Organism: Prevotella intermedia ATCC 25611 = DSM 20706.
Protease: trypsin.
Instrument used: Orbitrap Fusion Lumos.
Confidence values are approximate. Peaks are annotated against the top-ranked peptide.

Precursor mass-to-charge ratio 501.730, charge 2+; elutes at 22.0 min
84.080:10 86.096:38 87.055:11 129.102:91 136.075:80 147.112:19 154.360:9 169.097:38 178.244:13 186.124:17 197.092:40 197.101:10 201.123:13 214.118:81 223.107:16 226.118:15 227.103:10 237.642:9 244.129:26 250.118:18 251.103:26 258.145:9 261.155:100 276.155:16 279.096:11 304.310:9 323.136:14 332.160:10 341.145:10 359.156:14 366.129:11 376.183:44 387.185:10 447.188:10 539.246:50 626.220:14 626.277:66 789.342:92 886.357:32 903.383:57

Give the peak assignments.
  147.11 y1 +K
  261.16 y2 +N
  376.18 y3 +D
  539.25 y4 +Y
  626.28 y5 +S
  789.34 y6 +Y
  903.38 y7 +N
  214.12 b2 +VN
  129.10 y1-H2O
  244.13 y2-NH3
  359.16 y3-NH3
  886.36 y7-NH3
  197.09 b2-NH3
  447.19 b4-NH3
  186.12 a2
  223.11 int(YS-CO)
  251.10 int(YS)
  279.10 int(YD)
  366.13 int(SYD)
  84.08 immonium K-NH3
  87.06 immonium N
  136.08 immonium Y

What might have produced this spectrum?
VNYSYDNK
Confidence: secure

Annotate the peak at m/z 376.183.
The ion y3 accounts for m/z 376.183: the last 3 residues (DNK), charge 1+.